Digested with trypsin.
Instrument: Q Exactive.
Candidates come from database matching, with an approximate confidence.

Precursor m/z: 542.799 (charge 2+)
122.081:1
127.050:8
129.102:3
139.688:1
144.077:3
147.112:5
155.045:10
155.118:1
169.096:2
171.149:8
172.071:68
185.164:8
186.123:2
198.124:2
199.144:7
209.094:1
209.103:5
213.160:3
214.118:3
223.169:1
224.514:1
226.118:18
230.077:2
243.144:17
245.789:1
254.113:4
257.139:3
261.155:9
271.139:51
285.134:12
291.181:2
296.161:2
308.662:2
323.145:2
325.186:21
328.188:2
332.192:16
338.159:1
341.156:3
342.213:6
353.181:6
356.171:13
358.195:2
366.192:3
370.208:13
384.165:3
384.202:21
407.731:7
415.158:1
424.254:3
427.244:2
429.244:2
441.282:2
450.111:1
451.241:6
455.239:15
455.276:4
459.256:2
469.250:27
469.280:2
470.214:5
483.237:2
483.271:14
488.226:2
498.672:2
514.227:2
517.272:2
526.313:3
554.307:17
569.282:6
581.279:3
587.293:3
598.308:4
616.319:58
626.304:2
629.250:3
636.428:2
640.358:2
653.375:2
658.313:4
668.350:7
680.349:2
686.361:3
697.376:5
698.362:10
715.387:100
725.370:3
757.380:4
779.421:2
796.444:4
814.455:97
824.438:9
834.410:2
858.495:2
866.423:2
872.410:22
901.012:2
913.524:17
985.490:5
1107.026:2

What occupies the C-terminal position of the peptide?
The residue is lysine (K).

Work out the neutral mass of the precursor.
1083.583 Da, calculated as (m/z − 1.00728) × 2.

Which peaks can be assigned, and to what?
y1 = 147.112, y2 = 261.155, y3 = 332.192, y4 = 469.250, y5 = 616.319, y5 2+ = 308.662, y6 = 715.387, y6 2+ = 358.195, y7 = 814.455, y7 2+ = 407.731, y8 = 913.524, b2 = 172.071, b3 = 271.139, b4 = 370.208, b5 = 469.280, b8 = 824.438, y1-H2O = 129.102, y4-H2O = 451.241, y6-NH3 = 698.362, b2-NH3 = 155.045, b3-NH3 = 254.113, b4-NH3 = 353.181, a2 = 144.077, a3 = 243.144, a4 = 342.213, a5 = 441.282, a8 = 796.444, internal-VV-CO = 171.149, internal-NV-CO = 186.123, internal-VV = 199.144, internal-HA = 209.103, internal-NV = 214.118, internal-FH-CO = 257.139, internal-FH = 285.134, internal-HAN = 323.145, internal-FHA = 356.171, internal-VFH = 384.202, internal-VFHA = 455.239, internal-FHAN = 470.214, internal-VVFH = 483.271

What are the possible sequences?
GNVVVFHANK (confidence 99%)

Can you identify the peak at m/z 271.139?
You are looking at b3 at m/z 271.139, which corresponds to the first 3 residues (GNV), charge 1+.

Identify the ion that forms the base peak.
The peak at m/z 715.387 comes from y6, that is, the last 6 residues (VFHANK), charge 1+.

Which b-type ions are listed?
b2, b3, b4, b5 and b8.